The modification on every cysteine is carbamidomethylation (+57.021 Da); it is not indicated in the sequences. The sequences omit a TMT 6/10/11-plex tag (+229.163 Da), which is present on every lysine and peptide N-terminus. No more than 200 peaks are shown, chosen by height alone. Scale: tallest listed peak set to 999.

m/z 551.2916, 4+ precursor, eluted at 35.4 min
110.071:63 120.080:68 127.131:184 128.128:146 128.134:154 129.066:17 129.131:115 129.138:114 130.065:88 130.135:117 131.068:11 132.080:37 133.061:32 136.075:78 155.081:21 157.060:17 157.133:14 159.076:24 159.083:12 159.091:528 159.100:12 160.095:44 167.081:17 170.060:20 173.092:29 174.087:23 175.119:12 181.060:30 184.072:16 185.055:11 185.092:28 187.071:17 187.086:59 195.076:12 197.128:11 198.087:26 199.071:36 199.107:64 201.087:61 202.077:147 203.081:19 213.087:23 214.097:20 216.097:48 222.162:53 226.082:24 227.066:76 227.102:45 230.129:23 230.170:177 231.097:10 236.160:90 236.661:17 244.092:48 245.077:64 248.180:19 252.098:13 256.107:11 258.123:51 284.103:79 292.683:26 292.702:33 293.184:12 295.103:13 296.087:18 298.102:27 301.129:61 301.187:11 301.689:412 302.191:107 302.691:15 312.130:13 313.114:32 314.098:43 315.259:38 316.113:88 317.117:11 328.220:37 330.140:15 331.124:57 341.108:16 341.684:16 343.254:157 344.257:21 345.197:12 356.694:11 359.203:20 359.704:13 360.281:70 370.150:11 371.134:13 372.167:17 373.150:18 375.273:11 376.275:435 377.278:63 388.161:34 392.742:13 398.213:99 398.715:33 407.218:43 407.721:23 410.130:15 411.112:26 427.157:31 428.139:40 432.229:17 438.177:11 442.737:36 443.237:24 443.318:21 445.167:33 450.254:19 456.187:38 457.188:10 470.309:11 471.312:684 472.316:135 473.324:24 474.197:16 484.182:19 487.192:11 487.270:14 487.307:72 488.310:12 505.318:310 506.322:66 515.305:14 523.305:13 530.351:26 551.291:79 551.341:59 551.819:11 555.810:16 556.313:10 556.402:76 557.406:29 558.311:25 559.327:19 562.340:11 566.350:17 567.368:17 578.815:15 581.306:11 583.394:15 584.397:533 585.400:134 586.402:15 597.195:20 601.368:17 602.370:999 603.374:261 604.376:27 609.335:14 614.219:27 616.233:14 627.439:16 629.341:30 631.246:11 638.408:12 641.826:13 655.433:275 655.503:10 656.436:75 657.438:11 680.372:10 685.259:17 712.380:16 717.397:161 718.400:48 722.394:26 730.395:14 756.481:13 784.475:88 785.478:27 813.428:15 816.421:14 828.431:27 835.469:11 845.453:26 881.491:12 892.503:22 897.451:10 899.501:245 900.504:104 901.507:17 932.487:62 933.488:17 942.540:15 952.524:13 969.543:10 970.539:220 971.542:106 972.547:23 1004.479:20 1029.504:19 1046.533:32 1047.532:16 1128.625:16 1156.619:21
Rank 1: IQLAEDAWNSQDPEK - 99%
PTMs: only the fixed ones; Precursor error: +0.1 ppm; Explained intensity: 77%; Cleavages seen: 14 of 14; From protein: Nuclear transport factor 2 family protein (EU348_14720, A0A411DPW7); Measured neutral mass: 2201.137 Da; Order not fixed by the main ion series: none
Ion assignments:
127.131: tag reporter
128.128: tag reporter
128.134: tag reporter
129.131: tag reporter
129.138: tag reporter
130.135: tag reporter
159.076: int(DA-CO)
159.091: imm(W)
160.095: imm(W) isotope
173.092: int(AE-CO)
185.092: int(DP-CO)
187.071: int(DA)
198.087: int(SQ-H2O)
199.107: int(PE-CO)
201.087: int(AE)
213.087: int(DP)
216.097: int(SQ)
227.066: int(ED-H2O)
227.102: int(PE)
230.129: int(AW-CO)
230.170: intact tag
244.092: int(QD)
245.077: int(ED)
258.123: int(AW)
292.683: y3-H2O++
293.184: y3-H2O++ isotope
298.102: int(AED-H2O)
301.129: int(WN)
301.689: y3++
302.191: y3++ isotope
302.691: y3++ 2nd isotope
312.130: int(NSQ-H2O)
313.114: int(SQD-H2O)
315.259: a1
316.113: int(AED)
317.117: int(AED) isotope
330.140: int(NSQ)
331.124: int(SQD)
343.254: b1
344.257: b1 isotope
359.203: y4++
359.704: y4++ isotope
370.150: int(WNS-H2O)
372.167: int(AWN)
373.150: int(DAW)
376.275: y1
377.278: y1 isotope
388.161: int(WNS)
443.318: a2
445.167: int(NSQD)
471.312: b2
472.316: b2 isotope
473.324: b2 2nd isotope
487.192: int(DAWN)
487.307: y2-H2O
488.310: y2-H2O isotope
505.318: y2
506.322: y2 isotope
551.291: p++++
556.402: a3
557.406: a3 isotope
567.368: b3-NH3
584.397: b3
585.400: b3 isotope
586.402: b3 2nd isotope
602.370: y3
603.374: y3 isotope
604.376: y3 2nd isotope
627.439: a4
638.408: b4-NH3
655.433: b4
656.436: b4 isotope
657.438: b4 2nd isotope
717.397: y4
718.400: y4 isotope
756.481: a5
784.475: b5
785.478: b5 isotope
828.431: y5-NH3
845.453: y5
881.491: b6-H2O
899.501: b6
900.504: b6 isotope
901.507: b6 2nd isotope
932.487: y6
933.488: y6 isotope
942.540: a7
952.524: b7-H2O
970.539: b7
971.542: b7 isotope
972.547: b7 2nd isotope
1029.504: y7-NH3
1046.533: y7
1047.532: y7 isotope
1128.625: a8
1156.619: b8

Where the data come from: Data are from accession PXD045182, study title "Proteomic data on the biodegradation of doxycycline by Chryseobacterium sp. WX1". Species: Chryseobacterium sp. P567. Recorded for this sample: strain: WX1; material: cells; time: 24 h; medium: doxycycline degradation medium. The peptides result from digestion with trypsin. Instrument: Orbitrap Exploris 480 (fragmentation by HCD).